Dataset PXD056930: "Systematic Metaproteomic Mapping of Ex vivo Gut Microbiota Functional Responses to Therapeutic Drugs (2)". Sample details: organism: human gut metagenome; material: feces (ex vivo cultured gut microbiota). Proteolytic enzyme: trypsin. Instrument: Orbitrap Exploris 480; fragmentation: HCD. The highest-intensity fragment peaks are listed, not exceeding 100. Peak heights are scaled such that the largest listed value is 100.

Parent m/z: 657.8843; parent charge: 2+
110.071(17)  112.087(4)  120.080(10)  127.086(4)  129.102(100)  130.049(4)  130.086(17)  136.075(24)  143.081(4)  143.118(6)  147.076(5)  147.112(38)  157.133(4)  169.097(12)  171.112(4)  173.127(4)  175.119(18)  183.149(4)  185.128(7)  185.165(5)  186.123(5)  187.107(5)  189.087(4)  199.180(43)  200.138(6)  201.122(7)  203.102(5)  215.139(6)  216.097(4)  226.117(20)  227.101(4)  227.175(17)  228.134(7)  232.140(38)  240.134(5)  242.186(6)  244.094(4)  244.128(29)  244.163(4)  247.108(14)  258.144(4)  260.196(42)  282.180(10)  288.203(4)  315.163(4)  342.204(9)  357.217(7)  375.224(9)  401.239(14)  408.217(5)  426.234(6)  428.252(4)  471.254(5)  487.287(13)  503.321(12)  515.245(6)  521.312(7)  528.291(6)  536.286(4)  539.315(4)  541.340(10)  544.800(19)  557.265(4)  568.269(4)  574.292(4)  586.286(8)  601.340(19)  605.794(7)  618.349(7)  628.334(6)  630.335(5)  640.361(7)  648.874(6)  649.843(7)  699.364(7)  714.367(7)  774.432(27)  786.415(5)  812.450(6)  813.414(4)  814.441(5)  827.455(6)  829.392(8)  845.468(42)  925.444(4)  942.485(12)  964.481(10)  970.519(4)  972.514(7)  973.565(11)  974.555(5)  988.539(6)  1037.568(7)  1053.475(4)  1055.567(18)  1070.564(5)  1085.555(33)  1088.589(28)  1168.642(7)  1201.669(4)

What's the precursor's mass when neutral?
1313.754 Da, where the mass equals 2 times (m/z − 1.00728).

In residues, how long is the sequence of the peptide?
Its length is 12 residues.

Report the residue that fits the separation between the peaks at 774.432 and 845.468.
Observed 71.036, residue mass 71.037, matched to alanine (A).

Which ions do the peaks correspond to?
129.102 is y1-H2O; 199.180 is a2; 845.468 is y8; 260.196 is y2; 147.112 is y1; 244.128 is DK internal; 1088.589 is y10; 774.432 is y7; 544.800 is y10²⁺; 601.340 is y11²⁺; 1055.567 is b10; 130.086 is y1-NH3; 227.175 is b2; 487.287 is y9²⁺; 503.321 is y4; 973.565 is y9; 541.340 is b5; 375.224 is y3; 342.204 is b3; 618.349 is y5; 1168.642 is b11; 1037.568 is b10-H2O; 228.134 is AGV internal; 357.217 is y3-H2O; 812.450 is b8; 528.291 is b10²⁺; 648.874 is prec-H2O²⁺; 200.138 is KA internal; 242.186 is y2-H2O; 827.455 is y8-H2O; 1070.564 is y10-H2O; 1201.669 is y11; 536.286 is y10-NH3²⁺; 428.252 is LDKA internal; 315.163 is DKA internal

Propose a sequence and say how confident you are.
{"ILDKAGVDKDLK": "99%"}

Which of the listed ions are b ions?
b2, b3, b5, b8, b10 and b11.